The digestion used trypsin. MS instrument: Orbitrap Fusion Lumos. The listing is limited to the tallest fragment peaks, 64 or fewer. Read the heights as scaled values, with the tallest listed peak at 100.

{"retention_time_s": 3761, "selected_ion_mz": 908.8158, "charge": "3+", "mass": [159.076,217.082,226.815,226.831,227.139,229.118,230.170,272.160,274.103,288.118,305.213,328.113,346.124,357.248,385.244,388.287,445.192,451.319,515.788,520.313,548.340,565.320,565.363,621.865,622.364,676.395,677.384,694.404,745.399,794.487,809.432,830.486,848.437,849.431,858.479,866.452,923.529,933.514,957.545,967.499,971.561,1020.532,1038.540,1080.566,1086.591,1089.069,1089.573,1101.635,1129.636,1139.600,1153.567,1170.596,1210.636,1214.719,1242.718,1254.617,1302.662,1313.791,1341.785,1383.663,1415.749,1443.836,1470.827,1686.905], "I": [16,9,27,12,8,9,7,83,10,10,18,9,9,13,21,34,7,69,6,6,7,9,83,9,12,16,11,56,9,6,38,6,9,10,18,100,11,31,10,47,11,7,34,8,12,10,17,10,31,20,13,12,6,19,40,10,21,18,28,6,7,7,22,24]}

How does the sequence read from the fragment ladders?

The 3+ precursor ion, m/z 908.8158, has neutral mass 2723.426 Da.

y series, read from the C-terminus, beginning at water plus a proton (19.018):
y1 451.319: +432.301 = K(+304.21)
y2 565.363: +114.044 = N
y3 694.404: +129.041 = E
y4 809.432: +115.028 = D
y5 866.452: +57.020 = G
y6 967.499: +101.047 = T
y7 1038.540: +71.041 = A
y8 1153.567: +115.027 = D
y9 1254.617: +101.050 = T
y10 1383.663: +129.046 = E
From the end of the y ladder to the whole peptide (MH+): 1340.77 = a gap of unknown composition

From a start of one proton (1.007), the b ions read from the N-terminal end:
b2 159.076: +158.069 = a mass that would fit A + S, or G + T
b3 272.160: +113.084 = L/I
b4 385.244: +113.084 = L/I
b ion 933.514: +548.270 = a gap of unknown composition
b ion 1129.636: +196.122 = a mass that would fit P + V
b ion 1242.718: +113.082 = L/I
b ion 1341.785: +99.067 = V
b ion 1470.827: +129.042 = E
b ion 1686.905: +216.078 = a mass that would fit C + L/I, or D + T, or E + S

Sequence with mass gaps: [158.069 Da]LL[548.270 Da][196.122 Da]LVETDATGDENK(tmtpro). Read L as L or I.

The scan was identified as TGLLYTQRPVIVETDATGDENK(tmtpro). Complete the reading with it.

158.069: TG, 158.069 by calculation
548.270: YTQR, 548.271 by calculation
196.122: PV, 196.121 by calculation
The peptide's calculated mass is 2723.430 Da.

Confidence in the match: confident
Peaks accounted for:
159.08 → b2
217.08 → int(TD)
229.12 → int(VE)
272.16 → b3
274.10 → int(TGD)
288.12 → int(TDA)
305.21 → tag ion
328.11 → int(ETD-H2O)
346.12 → int(ETD)
357.25 → a4
385.24 → b4
445.19 → int(VETD)
451.32 → y1
515.79 → b9^2+
548.34 → y2-NH3
565.32 → b10^2+
565.36 → y2
621.87 → b11^2+
622.36 → b11^2+ isotope
676.40 → y3-H2O
677.38 → y3-NH3
694.40 → y3
809.43 → y4
848.44 → y5-H2O
849.43 → y5-NH3
866.45 → y5
933.51 → b8
967.50 → y6
1020.53 → y7-H2O
1038.54 → y7
1089.07 → y17^2+
1089.57 → y17^2+ isotope
1101.64 → a10
1129.64 → b10
1153.57 → y8
1170.60 → y18^2+
1214.72 → a11
1242.72 → b11
1254.62 → y9
1313.79 → a12
1341.79 → b12
1383.66 → y10
1470.83 → b13
1686.91 → b15